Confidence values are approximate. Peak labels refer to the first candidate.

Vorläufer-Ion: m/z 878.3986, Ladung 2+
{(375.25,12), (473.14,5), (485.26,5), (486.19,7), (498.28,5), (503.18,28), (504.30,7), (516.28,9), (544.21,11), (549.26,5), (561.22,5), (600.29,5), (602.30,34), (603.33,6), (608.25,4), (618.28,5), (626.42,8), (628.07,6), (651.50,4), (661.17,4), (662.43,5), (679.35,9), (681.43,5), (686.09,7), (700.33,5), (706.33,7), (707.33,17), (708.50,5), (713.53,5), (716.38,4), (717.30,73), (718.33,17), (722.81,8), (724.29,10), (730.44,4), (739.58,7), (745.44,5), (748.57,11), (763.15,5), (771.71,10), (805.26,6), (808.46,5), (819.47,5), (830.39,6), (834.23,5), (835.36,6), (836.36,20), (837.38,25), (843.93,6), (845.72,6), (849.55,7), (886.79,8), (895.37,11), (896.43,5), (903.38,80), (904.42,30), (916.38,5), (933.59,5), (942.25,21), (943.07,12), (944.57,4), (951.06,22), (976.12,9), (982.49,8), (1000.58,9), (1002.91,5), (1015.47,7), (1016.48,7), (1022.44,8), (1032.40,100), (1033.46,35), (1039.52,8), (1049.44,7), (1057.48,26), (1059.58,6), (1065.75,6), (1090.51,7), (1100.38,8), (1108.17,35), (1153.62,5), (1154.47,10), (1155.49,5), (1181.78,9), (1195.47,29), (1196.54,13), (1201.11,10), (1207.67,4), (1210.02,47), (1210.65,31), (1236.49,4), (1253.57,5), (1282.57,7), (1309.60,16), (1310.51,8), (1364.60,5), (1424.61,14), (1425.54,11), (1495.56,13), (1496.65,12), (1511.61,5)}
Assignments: y3 at 375.25 | y4-H2O at 485.26 | y4-NH3 at 486.19 | y4 at 503.18 | y4 isotope at 504.30 | b5-NH3 at 544.21 | b5 at 561.22 | y5 at 602.30 | y5 isotope at 603.33 | y6-NH3 at 700.33 | b6-H2O at 706.33 | b6-NH3 at 707.33 | b6-NH3 isotope at 708.50 | y6 at 717.30 | y6 isotope at 718.33 | b6 at 724.29 | y12 2+ at 748.57 | b7-H2O at 835.36 | b7-NH3 at 836.36 | y7 at 903.38 | y7 isotope at 904.42 | y8-NH3 at 1015.47 | b8-NH3 at 1022.44 | y8 at 1032.40 | y8 isotope at 1033.46 | b8 at 1039.52 | b9 at 1154.47 | b9 isotope at 1155.49 | y9 at 1195.47 | y9 isotope at 1196.54 | b10-NH3 at 1236.49 | b10 at 1253.57 | y10 at 1309.60 | y10 isotope at 1310.51 | b11-NH3 at 1364.60 | y11 at 1424.61 | y11 isotope at 1425.54 | y12 at 1495.56 | y12 isotope at 1496.65
Proposed peptide: FLADNYEWDVQEAR (99%)
Modified residues: none; Monoisotopic mass: 1754.7900 Da; Share of listed intensity explained: 56%; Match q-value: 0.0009; Order not fixed by the main ion series: F1-L2, E12-R14

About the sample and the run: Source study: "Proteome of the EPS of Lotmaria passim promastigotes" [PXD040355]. Sample conditions: organism: Lotmaria passim; material: extracellular polymeric substances with extracellular vesicles from promastigotes; time: late-log phase; extract: 100,000 x g ultracentrifugation pellet, in-gel trypsin digest. Peptides were produced with trypsin as the protease. MS2 spectra: CID, acquired on LTQ Orbitrap Velos. Fragment tolerance: 0.5 m/z.